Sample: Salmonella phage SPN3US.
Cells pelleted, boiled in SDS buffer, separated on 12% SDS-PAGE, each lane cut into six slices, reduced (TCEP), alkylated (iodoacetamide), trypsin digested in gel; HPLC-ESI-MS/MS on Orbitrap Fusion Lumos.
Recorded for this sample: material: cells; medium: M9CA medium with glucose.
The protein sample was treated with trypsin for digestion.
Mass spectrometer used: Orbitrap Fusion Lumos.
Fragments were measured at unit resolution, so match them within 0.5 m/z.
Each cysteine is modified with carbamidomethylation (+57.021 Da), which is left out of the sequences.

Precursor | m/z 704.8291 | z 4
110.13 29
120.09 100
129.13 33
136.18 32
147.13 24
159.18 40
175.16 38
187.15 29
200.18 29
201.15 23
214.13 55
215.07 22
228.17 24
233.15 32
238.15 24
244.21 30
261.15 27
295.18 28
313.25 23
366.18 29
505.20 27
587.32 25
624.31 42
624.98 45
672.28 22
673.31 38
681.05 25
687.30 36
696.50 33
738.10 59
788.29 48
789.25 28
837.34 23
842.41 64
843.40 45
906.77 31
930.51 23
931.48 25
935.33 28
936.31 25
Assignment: RGTDNEDFM(ox)FLNLGPNHPSAHGAFR (prob. 0.90)
PTMs: oxidation on M9
Error: -0.4 ppm
Matched intensity: 45%
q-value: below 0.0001
Precursor neutral mass: 2815.287 Da
Peak annotations: 175.16 -> y1, 587.32 -> y5, 842.41 -> y8, 624.31 -> y12^2, 681.05 -> y13^2, 738.10 -> y14^2, 214.13 -> b2, 673.31 -> b6, 788.29 -> b7, 935.33 -> b8, 129.13 -> a1, 110.13 -> Imm-H, 120.09 -> Imm-F, 789.25 -> b7+i